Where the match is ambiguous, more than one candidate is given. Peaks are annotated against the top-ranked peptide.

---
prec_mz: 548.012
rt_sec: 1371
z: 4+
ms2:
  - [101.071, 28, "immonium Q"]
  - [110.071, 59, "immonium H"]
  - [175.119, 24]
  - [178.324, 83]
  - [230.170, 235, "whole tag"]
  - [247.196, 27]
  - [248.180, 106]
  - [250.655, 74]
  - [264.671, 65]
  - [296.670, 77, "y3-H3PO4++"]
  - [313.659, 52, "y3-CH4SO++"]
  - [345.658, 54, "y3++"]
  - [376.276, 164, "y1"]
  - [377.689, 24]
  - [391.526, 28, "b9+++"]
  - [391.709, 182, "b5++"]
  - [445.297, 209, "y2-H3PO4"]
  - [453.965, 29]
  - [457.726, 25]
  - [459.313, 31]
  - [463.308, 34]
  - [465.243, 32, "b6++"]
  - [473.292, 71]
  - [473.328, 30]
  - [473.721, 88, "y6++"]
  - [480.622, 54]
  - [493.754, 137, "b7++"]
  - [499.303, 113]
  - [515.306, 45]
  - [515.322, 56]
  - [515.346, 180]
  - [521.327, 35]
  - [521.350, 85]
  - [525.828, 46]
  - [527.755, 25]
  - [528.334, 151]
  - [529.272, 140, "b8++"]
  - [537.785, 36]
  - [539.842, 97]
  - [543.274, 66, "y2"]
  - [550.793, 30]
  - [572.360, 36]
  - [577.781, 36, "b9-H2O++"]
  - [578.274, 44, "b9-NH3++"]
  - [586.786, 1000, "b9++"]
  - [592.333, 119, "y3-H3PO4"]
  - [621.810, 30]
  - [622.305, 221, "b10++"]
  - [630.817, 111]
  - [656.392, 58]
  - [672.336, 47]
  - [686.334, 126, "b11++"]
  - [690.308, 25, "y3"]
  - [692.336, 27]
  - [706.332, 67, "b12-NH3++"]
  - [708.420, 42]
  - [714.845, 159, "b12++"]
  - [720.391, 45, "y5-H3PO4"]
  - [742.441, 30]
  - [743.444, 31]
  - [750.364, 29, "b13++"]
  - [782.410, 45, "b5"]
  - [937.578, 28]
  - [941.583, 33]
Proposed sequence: [+229.1629]-RHSGDFGADAQGAM[+15.9949]S[+79.9663]K[+229.1629]
Estimated probability: 99%
Modified residues: a TMT 6/10/11-plex tag on the N-terminus, oxidation on M14, phosphorylation on S15 and a TMT 6/10/11-plex tag on K16
Molecular formula: C82[13C]8H144N25[15N]2O32PS
Theoretical neutral mass: 2188.0138 Da
Share of listed intensity explained: 63%
Protein match: Myoglobin (Mb, P04247)
Taxon: Mus musculus
Order taken from the database: R1-D5

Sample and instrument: The sample was obtained from Mus musculus. Sample details: strain: C57BL/6J; material: quadriceps muscle; extract: TiO2 phosphopeptide enrichment (acetyl-lysine flow-through); sex: male; mixed groups: young, aged, aged + Corylin, pooled reference. Proteins were digested with trypsin. The instrument in this experiment was Orbitrap Fusion Lumos.